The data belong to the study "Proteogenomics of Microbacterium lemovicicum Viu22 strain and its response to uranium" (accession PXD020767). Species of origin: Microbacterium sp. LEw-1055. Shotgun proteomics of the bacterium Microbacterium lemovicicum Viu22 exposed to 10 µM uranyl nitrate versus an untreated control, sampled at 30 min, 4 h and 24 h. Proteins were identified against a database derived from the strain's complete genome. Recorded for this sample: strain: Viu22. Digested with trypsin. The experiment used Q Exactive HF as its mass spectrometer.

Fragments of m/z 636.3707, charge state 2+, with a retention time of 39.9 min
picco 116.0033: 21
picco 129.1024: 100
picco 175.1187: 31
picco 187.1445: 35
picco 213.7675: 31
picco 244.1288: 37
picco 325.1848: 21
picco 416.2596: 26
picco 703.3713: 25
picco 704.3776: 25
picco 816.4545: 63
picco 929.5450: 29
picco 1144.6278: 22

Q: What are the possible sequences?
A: KDVLIATDVAAR (confidence 99%)

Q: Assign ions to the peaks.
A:
175.1187: y1
244.1288: b2
325.1848: b3-18
416.2596: y4
703.3713: y7
816.4545: y8
929.5450: y9

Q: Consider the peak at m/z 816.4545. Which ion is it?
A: m/z 816.4545, ion y8, the last 8 residues (IATDVAAR), charge 1+.

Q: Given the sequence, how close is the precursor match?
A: The calculated m/z equals 636.3695; accordingly, the error equals +1.8 ppm.

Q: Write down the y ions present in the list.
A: y1, y4, y7, y8 and y9.